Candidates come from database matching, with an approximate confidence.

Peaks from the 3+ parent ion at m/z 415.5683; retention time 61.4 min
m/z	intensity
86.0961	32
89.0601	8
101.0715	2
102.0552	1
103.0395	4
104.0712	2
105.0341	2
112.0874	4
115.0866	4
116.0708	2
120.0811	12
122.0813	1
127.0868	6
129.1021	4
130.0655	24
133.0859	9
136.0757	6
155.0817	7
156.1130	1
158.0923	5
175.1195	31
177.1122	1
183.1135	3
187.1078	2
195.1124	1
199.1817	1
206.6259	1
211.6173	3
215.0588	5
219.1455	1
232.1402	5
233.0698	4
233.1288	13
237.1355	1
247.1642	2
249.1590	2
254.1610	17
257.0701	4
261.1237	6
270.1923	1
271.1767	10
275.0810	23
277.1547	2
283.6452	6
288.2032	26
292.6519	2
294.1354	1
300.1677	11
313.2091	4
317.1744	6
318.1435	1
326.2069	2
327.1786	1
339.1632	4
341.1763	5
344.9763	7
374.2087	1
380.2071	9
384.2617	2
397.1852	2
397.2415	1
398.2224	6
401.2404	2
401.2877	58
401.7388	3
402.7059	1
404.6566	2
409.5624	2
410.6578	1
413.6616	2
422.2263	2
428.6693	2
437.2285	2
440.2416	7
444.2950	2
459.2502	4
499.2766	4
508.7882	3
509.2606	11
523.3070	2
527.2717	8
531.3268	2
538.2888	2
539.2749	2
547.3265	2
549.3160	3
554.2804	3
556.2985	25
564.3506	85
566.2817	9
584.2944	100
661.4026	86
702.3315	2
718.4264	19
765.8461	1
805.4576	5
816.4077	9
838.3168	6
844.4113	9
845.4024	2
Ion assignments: [(175.1195, "y1 +R"), (288.2032, "y2 +L"), (401.2877, "y3 +I"), (564.3506, "y4 +Y"), (661.4026, "y5 +P"), (718.4264, "y6 +G"), (805.4576, "y7 +S"), (254.1610, "b2 +RP"), (440.2416, "b3 +W"), (527.2717, "b4 +S"), (584.2944, "b5 +G"), (292.6519, "b5++"), (341.1763, "b6++ +P"), (844.4113, "b7 +Y"), (158.0923, "y1-NH3"), (270.1923, "y2-H2O"), (271.1767, "y2-NH3"), (384.2617, "y3-NH3"), (547.3265, "y4-NH3"), (237.1355, "b2-NH3"), (422.2263, "b3-H2O"), (211.6173, "b3-H2O++"), (509.2606, "b4-H2O"), (566.2817, "b5-H2O"), (283.6452, "b5-H2O++"), (499.2766, "a4"), (556.2985, "a5"), (409.5624, "parent-H2O+++"), (127.0868, "internal-GP-CO"), (155.0817, "internal-GP"), (233.1288, "internal-PY-CO"), (249.1590, "internal-YI-CO"), (261.1237, "internal-PY"), (277.1547, "internal-YI"), (318.1435, "internal-GPY"), (374.2087, "internal-PYI"), (86.0961, "L/I immonium"), (112.0874, "R-NH3 immonium"), (136.0757, "Y immonium")]
Likeliest peptide: RPWSGPYILR
Confidence in the match: secure, 99%
Alternatives: -
Precursor error: +0.4 ppm
Intensity explained: 72%
Bonds covered: 8 of 9
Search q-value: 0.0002
From protein: L-dopachrome tautomerase (DCT, P40126)
Protein positions: 69-78
Measured neutral mass: 1243.683 Da
Order taken from the database: R1-P2

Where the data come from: Sample: Homo sapiens. Conditions of this sample: extract: MHC class I immunoprecipitated peptides. Peptides analyzed as is, no protease digest. These spectra were measured on orbitrap.